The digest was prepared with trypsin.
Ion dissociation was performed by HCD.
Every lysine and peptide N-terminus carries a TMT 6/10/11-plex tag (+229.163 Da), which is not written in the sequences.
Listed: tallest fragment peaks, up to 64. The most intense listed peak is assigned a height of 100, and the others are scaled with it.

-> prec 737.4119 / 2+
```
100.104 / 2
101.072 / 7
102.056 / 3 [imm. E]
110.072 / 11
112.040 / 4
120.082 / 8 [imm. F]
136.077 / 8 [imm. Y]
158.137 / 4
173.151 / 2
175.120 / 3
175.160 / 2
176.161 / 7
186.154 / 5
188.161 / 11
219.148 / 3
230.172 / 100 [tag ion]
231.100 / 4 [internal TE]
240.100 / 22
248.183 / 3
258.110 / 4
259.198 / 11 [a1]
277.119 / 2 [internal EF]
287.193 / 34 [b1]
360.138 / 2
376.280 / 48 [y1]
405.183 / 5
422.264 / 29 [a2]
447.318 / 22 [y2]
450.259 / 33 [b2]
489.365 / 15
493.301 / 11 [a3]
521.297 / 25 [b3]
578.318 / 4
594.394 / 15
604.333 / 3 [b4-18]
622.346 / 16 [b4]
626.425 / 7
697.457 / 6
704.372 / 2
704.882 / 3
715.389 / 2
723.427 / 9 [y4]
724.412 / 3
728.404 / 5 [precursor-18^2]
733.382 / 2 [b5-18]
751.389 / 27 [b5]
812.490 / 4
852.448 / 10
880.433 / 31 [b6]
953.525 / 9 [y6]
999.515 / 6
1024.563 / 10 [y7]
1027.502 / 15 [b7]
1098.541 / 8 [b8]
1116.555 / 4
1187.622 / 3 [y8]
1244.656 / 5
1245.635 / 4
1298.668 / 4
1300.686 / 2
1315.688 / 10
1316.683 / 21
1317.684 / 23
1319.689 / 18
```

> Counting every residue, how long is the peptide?
Residues: 9.

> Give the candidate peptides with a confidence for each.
{"GYATEEFAK": 0.99}

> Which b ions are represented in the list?
b1, b2, b3, b4, b5, b6, b7 and b8.

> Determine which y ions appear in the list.
y1, y2, y4, y6, y7 and y8.

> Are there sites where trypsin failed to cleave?
Zero missed sites.